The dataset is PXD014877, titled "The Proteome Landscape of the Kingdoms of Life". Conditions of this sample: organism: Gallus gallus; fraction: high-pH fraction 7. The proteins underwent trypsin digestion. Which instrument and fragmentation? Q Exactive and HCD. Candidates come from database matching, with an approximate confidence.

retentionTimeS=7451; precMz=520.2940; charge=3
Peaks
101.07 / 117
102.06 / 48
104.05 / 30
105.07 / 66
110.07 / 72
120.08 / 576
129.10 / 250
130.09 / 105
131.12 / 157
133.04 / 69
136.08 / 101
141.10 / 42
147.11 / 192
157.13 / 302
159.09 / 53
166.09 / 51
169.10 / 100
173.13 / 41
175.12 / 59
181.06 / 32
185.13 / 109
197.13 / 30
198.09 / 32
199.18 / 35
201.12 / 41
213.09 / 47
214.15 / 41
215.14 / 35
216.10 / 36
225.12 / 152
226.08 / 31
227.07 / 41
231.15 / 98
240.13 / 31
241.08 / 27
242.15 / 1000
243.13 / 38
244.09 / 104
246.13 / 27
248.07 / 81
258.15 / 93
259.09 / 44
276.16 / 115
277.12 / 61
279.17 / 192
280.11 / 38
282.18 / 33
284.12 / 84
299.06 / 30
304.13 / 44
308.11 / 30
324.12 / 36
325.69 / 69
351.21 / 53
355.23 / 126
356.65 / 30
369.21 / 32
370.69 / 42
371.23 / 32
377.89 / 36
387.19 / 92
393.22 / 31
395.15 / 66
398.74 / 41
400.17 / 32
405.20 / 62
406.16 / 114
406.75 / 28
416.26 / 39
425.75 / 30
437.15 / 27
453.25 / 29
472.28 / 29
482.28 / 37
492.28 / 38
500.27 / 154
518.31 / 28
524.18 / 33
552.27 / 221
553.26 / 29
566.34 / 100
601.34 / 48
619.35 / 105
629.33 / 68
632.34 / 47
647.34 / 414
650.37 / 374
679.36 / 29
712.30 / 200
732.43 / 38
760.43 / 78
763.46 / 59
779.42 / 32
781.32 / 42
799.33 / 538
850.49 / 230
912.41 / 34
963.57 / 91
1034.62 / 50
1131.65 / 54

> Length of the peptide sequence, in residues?
It has 14 residues.

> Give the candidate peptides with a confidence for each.
- ALQDPALSLPHLQR: secure

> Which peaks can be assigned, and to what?
y1 = 175.12; y3 = 416.26; y5 = 650.37; y5 2+ = 325.69; y6 = 763.46; y7 = 850.49; y7 2+ = 425.75; y8 = 963.57; y9 = 1034.62; y10 = 1131.65; y10 2+ = 566.34; b2 = 185.13; y12-NH3 2+ = 679.36; a2 = 157.13; imm Q = 101.07; imm H = 110.07

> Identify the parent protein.
IQ motif containing GTPase activating protein 3 (IQGAP3, A0A8V1ACU5, Gallus gallus), residues 340 to 353.